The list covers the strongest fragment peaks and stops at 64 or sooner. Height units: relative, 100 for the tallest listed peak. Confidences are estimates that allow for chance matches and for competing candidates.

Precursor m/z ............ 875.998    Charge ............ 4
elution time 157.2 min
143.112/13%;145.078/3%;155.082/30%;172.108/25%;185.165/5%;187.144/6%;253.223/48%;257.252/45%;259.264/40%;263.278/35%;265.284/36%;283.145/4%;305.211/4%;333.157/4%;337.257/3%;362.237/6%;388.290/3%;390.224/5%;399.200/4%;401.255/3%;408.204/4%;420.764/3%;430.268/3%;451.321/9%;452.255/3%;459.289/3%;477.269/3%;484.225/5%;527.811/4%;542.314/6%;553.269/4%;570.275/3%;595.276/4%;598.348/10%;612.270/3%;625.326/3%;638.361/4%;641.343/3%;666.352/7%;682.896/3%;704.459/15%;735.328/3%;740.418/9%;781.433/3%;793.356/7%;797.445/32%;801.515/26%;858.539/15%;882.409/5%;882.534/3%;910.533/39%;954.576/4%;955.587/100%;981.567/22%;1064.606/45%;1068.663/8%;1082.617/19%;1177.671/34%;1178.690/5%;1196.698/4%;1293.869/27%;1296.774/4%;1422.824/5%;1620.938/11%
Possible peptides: {"(tmtpro)-GPPPSGIATLVSGIAGGGSPGQAAGALPGPGPVK(tmtpro)": "probable"}
Modifications: a TMTpro tag on the N-terminus and a TMTpro tag on K34 | Matched intensity: 50% | Bonds covered: 14 of 33 | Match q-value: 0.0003
Fragment annotation: y1 (451.321); y4 (704.459); y5 (801.515); y5^2+ (401.255); y6 (858.539); y7 (955.587); y8 (1068.663); y15 (1620.938); b1 (362.237); b2 (459.289); b5 (740.418); b6 (797.445); b7 (910.533); b8 (981.567); b9 (1082.617); b9-H2O (1064.606); b10-H2O (1177.671); a7 (882.534); int(PG) (155.082)

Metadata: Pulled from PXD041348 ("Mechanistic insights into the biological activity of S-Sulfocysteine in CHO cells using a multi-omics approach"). Derived from Cricetulus griseus. Proteins were cut into peptides with trypsin. The peptides were measured on timsTOF Pro.